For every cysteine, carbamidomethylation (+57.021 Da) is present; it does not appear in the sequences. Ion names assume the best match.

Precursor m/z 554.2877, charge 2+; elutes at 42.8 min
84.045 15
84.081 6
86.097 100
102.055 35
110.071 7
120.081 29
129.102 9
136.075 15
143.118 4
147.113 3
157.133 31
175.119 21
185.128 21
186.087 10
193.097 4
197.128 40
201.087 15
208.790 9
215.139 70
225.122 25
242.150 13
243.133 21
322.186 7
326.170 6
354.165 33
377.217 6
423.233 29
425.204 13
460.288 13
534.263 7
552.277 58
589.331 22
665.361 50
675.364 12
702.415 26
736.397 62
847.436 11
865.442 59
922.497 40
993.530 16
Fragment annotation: 175.119 -> y1+, 322.186 -> y2+, 423.233 -> y3+, 552.277 -> y4+, 665.361 -> y5+, 736.397 -> y6+, 865.442 -> y7+, 243.133 -> b2+, 534.263 -> y4-H2O+, 847.436 -> y7-H2O+, 225.122 -> b2-H2O+, 354.165 -> b3-H2O+, 425.204 -> b4-H2O+, 102.055 -> a1+, 215.139 -> a2+, 157.133 -> int. AL-CO, 185.128 -> int. AL, 201.087 -> int. EA, 84.045 -> imm. E-H2O, 86.097 -> imm. L/I, 120.081 -> imm. F
Call: ELEALETFR
Confidence: confident, 99%
Mods: none
Molecular formula: C49H78N12O17
Calculated mass: 1106.5608 Da
Explained intensity: 73%
Backbone bonds with an ion: 7 of 8
Precursor neutral mass: 1106.561 Da
Order not fixed by the main ion series: E1-L2

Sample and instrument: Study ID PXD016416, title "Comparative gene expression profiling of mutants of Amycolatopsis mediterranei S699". Material from Amycolatopsis mediterranei S699 was analysed. The protein sample was treated with trypsin for digestion. The instrument in this experiment was Q Exactive.